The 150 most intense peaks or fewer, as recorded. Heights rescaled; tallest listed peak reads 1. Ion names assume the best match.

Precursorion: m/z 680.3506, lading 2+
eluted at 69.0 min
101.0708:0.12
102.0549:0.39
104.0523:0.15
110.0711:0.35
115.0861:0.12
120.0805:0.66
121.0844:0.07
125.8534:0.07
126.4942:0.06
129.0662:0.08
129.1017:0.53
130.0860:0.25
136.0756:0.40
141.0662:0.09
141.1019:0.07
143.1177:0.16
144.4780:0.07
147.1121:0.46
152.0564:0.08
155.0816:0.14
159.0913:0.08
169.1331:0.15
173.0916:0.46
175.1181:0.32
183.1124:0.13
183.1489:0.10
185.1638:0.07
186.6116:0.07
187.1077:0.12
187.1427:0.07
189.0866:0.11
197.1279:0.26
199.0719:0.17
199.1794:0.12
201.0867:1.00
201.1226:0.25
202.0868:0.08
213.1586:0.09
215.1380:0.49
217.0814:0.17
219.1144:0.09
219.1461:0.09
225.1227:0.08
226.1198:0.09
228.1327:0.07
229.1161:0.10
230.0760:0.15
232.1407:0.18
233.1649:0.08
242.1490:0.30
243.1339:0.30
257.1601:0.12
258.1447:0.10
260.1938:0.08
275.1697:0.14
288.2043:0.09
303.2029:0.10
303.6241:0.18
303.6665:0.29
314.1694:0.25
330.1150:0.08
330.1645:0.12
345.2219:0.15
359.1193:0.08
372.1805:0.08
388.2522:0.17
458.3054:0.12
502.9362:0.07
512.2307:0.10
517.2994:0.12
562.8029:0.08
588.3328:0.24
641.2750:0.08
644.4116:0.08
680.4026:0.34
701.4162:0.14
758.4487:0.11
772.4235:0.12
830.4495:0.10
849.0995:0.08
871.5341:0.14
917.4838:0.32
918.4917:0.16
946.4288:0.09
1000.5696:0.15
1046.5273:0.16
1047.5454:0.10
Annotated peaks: 101.0708: Q immonium; 102.0549: E immonium; 129.1017: y1-H2O+; 130.0860: y1-NH3+; 147.1121: y1+; 173.0916: a2+; 201.0867: b2+; 257.1601: y2-H2O+; 258.1447: y2-NH3+; 275.1697: y2+; 314.1694: b3+; 330.1645: int(LES); 388.2522: y3+; 512.2307: b5-H2O+; 517.2994: y4+; 588.3328: y5+; 641.2750: b6-H2O+; 701.4162: y6+; 830.4495: y7+; 917.4838: y8+; 918.4917: y8+ M+1; 1046.5273: y9+
Possible sequences:
* AELESEIAELQK	firm, 99%
PTMs: none; Elemental formula: C58H98N14O23; Precursor mass error: -4.6 ppm; Intensity explained: 37%; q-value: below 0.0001; Protein: Protein FosB (FOSB, P53539); Residues: 195-206; Taxon: Homo sapiens; Observed mass: 1358.687 Da; Stretches of unproven order: A1-E2

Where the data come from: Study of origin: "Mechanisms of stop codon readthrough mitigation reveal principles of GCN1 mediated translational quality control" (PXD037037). The study covers Caenorhabditis elegans and Homo sapiens. Proteins were cut into peptides with trypsin. The instrument in this experiment was Q Exactive HF; ions were fragmented by HCD.